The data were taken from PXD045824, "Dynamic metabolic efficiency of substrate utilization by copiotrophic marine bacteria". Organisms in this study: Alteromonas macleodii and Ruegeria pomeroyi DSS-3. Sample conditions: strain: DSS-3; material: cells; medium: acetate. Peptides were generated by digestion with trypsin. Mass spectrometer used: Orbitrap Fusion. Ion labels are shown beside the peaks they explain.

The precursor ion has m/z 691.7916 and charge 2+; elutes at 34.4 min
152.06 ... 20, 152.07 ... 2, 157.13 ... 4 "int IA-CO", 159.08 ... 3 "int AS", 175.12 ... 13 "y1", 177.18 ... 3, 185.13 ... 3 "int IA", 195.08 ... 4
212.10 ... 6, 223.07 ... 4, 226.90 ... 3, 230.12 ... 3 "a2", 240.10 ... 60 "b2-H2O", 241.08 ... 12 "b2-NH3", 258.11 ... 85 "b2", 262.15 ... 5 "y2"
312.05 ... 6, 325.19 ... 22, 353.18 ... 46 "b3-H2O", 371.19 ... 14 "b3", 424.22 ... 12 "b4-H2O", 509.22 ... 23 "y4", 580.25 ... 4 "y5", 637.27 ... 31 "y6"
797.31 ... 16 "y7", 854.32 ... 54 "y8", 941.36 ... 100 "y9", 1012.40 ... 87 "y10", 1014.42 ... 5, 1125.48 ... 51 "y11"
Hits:
#1 EQIASGC[Carbamidomethyl]GASC[Carbamidomethyl]SR | 0.99
Chemical formula: C51H87N19O22S2 | Theoretical neutral mass: 1381.5714 Da | Intensity explained: 89% | Bonds covered: 10 of 12 | Protein: Iron-sulfur cluster-binding protein (SPO1800, Q5LSG8) | Neutral mass: 1381.569 Da | Order not fixed by the main ion series: E1-Q2, S10-C11